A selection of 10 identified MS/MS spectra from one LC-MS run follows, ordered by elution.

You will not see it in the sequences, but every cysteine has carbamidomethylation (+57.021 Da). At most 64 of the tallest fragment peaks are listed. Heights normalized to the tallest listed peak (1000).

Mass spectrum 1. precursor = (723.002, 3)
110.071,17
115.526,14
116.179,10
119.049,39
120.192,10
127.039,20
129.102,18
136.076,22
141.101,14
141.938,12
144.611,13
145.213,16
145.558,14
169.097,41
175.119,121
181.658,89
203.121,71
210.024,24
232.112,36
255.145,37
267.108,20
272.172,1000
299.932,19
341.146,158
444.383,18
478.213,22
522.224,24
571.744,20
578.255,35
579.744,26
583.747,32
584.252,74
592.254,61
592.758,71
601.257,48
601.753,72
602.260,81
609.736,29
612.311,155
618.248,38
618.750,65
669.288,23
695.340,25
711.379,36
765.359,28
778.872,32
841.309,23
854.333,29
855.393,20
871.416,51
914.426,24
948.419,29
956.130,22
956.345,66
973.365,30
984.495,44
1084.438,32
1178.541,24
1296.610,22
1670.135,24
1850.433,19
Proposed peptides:
- MVDEHGGDDKVLCVPAGDPR [probable]
Modifications: only the fixed ones
Calculated monoisotopic mass: 2165.9834 Da
Explained intensity: 63%
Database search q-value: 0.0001
Peak assignments: y1 = 175.12, y2 = 272.17, y6 = 612.31, y7 = 711.38, y8 = 871.42, y9 = 984.50, b8 = 841.31, b9 = 956.35, b10 = 1084.44, b11++ = 592.25, b18++ = 948.42, y2-NH3 = 255.15, b11-NH3++ = 583.75, a2 = 203.12, int(PA-CO) = 141.10, int(PA) = 169.10, int(EH) = 267.11, int(PAGD) = 341.15, immonium H = 110.07, b11++ 13C = 592.76

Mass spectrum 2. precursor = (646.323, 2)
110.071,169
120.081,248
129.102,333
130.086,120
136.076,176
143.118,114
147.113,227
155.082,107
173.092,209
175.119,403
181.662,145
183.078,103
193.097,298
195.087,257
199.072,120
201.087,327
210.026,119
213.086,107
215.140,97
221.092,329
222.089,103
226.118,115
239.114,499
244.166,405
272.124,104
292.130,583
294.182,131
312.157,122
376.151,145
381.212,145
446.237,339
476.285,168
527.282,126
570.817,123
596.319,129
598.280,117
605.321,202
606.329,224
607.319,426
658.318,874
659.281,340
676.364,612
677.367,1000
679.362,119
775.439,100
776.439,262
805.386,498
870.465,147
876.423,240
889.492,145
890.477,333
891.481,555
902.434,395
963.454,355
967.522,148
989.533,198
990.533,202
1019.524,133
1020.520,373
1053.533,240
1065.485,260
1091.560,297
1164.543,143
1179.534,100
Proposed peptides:
- THSVM[Oxidation]LPESFK [probable]
Modifications: oxidation on M5
Calculated monoisotopic mass: 1290.6278 Da
Explained intensity: 18%
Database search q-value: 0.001
Peak assignments: y1 = 147.11, y2 = 294.18, y3 = 381.21, y5 = 607.32, y9 = 1053.53, b2 = 239.11, y1-H2O = 129.10, y1-NH3 = 130.09, y9-CH4SO = 989.53, immonium H = 110.07, immonium F = 120.08, y9-CH4SO 13C = 990.53

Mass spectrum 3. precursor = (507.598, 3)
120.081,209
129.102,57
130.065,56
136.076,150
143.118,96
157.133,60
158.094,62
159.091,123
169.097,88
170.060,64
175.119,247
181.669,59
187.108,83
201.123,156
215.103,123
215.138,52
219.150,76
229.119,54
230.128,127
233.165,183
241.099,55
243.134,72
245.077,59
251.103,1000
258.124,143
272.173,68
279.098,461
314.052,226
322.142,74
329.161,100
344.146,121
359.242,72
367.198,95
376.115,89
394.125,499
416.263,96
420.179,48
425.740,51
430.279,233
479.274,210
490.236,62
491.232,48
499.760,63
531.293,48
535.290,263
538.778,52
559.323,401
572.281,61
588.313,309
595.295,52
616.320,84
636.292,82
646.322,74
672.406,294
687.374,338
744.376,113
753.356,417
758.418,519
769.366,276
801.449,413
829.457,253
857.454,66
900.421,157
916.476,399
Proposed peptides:
- KLGADMAGLEPAYGK [probable]
Modifications: none
Calculated monoisotopic mass: 1519.7705 Da
Explained intensity: 9%
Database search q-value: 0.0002
Peak assignments: y3 = 367.20, y5 = 535.29, b6 = 616.32, b8 = 744.38, b9 = 857.45, y1-H2O = 129.10, y2-NH3 = 187.11, y6-H2O = 646.32, immonium Y = 136.08
Further peaks fit a co-eluting peptide: VDELEAALR, 2+, precursor 508.28. Ions: y1 = 175.12, b2 = 215.10, b3 = 344.15, y3 = 359.24, y4 = 430.28, y5 = 559.32, y6 = 672.41, y7 = 801.45, y8 = 916.48

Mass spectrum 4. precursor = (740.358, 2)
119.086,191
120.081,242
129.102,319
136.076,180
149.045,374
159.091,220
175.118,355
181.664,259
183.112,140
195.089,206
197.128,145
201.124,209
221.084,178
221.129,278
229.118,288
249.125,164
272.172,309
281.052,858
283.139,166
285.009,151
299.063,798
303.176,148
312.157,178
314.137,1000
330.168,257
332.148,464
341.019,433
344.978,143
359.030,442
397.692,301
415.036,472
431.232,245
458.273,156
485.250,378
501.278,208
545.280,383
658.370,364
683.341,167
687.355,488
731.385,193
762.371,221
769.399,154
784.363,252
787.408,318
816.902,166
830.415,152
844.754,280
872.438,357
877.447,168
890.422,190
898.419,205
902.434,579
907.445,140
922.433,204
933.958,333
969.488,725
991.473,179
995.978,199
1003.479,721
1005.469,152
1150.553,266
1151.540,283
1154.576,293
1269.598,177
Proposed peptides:
- LDTFTDELNQQR [confident]
Modifications: none
Calculated monoisotopic mass: 1478.7001 Da
Explained intensity: 25%
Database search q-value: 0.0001
Peak assignments: y1 = 175.12, y2 = 303.18, y3 = 431.23, y4 = 545.28, y5 = 658.37, y6 = 787.41, y7 = 902.43, y8 = 1003.48, y9 = 1150.55, b2 = 229.12, b3 = 330.17, y6-H2O = 769.40, b3-H2O = 312.16, a2 = 201.12, immonium F = 120.08

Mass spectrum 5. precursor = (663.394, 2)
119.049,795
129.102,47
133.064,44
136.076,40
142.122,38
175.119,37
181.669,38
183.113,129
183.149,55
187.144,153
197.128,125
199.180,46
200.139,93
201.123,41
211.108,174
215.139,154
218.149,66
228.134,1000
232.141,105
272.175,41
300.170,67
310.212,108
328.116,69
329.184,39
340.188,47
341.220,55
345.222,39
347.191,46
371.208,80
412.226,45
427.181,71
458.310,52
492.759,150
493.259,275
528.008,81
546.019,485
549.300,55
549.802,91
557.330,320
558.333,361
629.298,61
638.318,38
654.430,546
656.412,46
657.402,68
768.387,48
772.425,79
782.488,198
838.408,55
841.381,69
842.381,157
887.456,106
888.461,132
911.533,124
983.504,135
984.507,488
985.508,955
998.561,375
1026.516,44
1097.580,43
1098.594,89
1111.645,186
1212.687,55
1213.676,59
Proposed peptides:
- ITLSEQPVLIGR [confident]
Modifications: none
Calculated monoisotopic mass: 1324.7715 Da
Explained intensity: 23%
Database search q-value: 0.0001
Peak assignments: y1 = 175.12, y2 = 232.14, y3 = 345.22, y4 = 458.31, y6 = 654.43, y7 = 782.49, y8 = 911.53, y9 = 998.56, y10 = 1111.65, y11 = 1212.69, b2 = 215.14, b2-H2O = 197.13, b3-H2O = 310.21, a2 = 187.14
Further peaks fit a co-eluting peptide: LNLPDDVPIEAK, 2+, precursor 662.36. Ions: y2 = 218.15, b2 = 228.13, b3 = 341.22, y3 = 347.19, y5 = 557.33, y9 = 983.50

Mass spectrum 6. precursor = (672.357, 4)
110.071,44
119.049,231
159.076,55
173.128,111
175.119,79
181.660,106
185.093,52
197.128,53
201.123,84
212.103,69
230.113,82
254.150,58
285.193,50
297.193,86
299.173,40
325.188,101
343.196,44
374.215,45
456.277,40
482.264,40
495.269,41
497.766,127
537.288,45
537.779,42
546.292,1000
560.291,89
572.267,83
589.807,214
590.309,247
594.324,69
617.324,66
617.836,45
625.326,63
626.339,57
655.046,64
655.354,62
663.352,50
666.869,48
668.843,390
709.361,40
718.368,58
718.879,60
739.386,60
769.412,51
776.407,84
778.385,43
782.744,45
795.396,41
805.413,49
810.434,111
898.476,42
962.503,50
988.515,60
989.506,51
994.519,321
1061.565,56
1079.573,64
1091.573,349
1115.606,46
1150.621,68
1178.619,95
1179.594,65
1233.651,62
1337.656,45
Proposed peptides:
- AGTLLGQHTTVATVSASPPSHLWQAR [confident]
Modifications: none
Calculated monoisotopic mass: 2685.3987 Da
Explained intensity: 72%
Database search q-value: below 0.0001
Peak assignments: y1 = 175.12, y3 = 374.22, y4 = 560.29, y6 = 810.43, y8 = 994.52, y8++ = 497.77, y9 = 1091.57, y9++ = 546.29, y10 = 1178.62, y10++ = 589.81, y11++ = 625.33, y12++ = 668.84, y13++ = 718.37, b3 = 230.11, b4 = 343.20, b5 = 456.28, b11 = 1079.57, b12 = 1150.62, b13++ = 626.34, y9-H2O++ = 537.29, y9-NH3++ = 537.78, y13-H2O++ = 709.36, b3-H2O = 212.10, b4-H2O = 325.19, b10-H2O = 962.50, b11-H2O = 1061.57, b13-H2O = 1233.65, b13-H2O++ = 617.32, b13-NH3++ = 617.84, b14-H2O++ = 666.87, int(GT) = 159.08, int(TV-CO) = 173.13, int(SP) = 185.09, int(TV) = 201.12, int(LGQ) = 299.17, immonium H = 110.07, y10++ 13C = 590.31

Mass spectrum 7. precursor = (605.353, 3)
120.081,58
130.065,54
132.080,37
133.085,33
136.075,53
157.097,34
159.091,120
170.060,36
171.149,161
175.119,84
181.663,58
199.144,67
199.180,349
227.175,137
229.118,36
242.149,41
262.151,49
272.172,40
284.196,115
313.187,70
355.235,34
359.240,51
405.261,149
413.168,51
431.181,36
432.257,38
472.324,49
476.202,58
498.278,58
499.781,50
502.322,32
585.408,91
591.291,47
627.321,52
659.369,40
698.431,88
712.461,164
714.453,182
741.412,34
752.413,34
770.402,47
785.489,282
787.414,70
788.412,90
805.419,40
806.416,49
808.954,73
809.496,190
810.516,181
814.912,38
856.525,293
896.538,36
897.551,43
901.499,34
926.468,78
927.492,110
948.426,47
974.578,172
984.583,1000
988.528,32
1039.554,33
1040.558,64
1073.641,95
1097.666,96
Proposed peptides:
- ENPHILTLSPPILLEK [probable]
Modifications: none
Calculated monoisotopic mass: 1813.0349 Da
Explained intensity: 9%
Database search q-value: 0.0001
Peak assignments: y4 = 502.32, y6 = 712.46, y7++ = 405.26, y8 = 896.54, b5 = 591.29, b7 = 805.42, b7-H2O = 787.41
Further peaks fit a co-eluting peptide: ILGAAAELIALR, 2+, precursor 605.88. Ions: y1 = 175.12, b2 = 227.18, b3 = 284.20, b4 = 355.24, y3 = 359.24, y4 = 472.32, y5 = 585.41, y6 = 714.45, y7 = 785.49, y8 = 856.53, y10 = 984.58, y11 = 1097.67

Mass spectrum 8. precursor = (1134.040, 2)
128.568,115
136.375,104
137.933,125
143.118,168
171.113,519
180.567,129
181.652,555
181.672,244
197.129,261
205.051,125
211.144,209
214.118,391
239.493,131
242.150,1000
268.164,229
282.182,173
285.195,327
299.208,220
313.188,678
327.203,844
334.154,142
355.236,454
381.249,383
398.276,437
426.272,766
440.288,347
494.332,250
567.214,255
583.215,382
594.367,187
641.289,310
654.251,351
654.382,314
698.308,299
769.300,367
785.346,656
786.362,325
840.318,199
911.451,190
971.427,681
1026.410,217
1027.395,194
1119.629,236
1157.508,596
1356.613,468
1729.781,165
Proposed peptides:
- VAAALLDQEAQWWSGHDDAAL [confident]
Modifications: none
Calculated monoisotopic mass: 2266.0655 Da
Explained intensity: 54%
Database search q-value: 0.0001
Peak assignments: y6 = 641.29, y7 = 698.31, y8 = 785.35, y9 = 971.43, y10 = 1157.51, y12 = 1356.61, b2 = 171.11, b3 = 242.15, b4 = 313.19, b5 = 426.27, b7 = 654.38, a2 = 143.12, a4 = 285.20, a5 = 398.28, int(AAA) = 214.12, int(AAAL) = 327.20

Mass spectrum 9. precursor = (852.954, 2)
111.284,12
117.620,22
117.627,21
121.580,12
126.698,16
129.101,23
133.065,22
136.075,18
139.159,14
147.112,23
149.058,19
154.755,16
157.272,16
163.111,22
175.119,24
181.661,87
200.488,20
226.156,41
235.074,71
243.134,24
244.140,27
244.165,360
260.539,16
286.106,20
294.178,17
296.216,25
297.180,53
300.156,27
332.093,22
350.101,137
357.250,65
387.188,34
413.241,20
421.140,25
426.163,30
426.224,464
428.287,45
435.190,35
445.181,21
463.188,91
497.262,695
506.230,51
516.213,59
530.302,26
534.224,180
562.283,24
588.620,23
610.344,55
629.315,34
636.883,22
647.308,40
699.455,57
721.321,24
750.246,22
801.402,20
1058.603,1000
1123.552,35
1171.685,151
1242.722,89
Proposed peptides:
- M[Oxidation]SDLAIPFDVVVAGVR [probable]
Modifications: oxidation on M1
Calculated monoisotopic mass: 1703.8916 Da
Explained intensity: 46%
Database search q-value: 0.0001
Peak assignments: y1 = 175.12, y7 = 699.46, y10 = 1058.60, y11 = 1171.69, y12 = 1242.72, b2 = 235.07, b3 = 350.10, b4 = 463.19, b5 = 534.22, b6 = 647.31, b3-CH4SO = 286.11, b3-H2O = 332.09, b4-H2O = 445.18, b5-H2O = 516.21, a4 = 435.19, a5 = 506.23, int(DLA) = 300.16, int(SDLA) = 387.19, int(DLAI) = 413.24

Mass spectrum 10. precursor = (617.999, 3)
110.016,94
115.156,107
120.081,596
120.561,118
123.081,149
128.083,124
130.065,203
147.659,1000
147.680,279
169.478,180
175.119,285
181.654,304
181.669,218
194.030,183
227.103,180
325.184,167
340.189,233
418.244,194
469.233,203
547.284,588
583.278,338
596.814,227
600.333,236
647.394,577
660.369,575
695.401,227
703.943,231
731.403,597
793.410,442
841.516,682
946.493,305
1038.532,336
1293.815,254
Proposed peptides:
- NPELEPLLSQAIEAATR [confident]
Modifications: none
Calculated monoisotopic mass: 1850.9738 Da
Explained intensity: 36%
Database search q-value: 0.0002
Peak assignments: y1 = 175.12, y4 = 418.24, y5 = 547.28, y6 = 660.37, y7 = 731.40, y9 = 946.49, b5 = 583.28, b7 = 793.41, int(PEL) = 340.19, int(PELE) = 469.23

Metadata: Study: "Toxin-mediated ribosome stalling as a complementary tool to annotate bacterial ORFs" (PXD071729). Sample from Mycobacterium tuberculosis H37Rv. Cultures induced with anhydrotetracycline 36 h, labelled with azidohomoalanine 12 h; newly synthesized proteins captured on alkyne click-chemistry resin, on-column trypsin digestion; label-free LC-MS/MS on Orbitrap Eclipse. Protease: trypsin. Instrument of acquisition: Orbitrap Eclipse.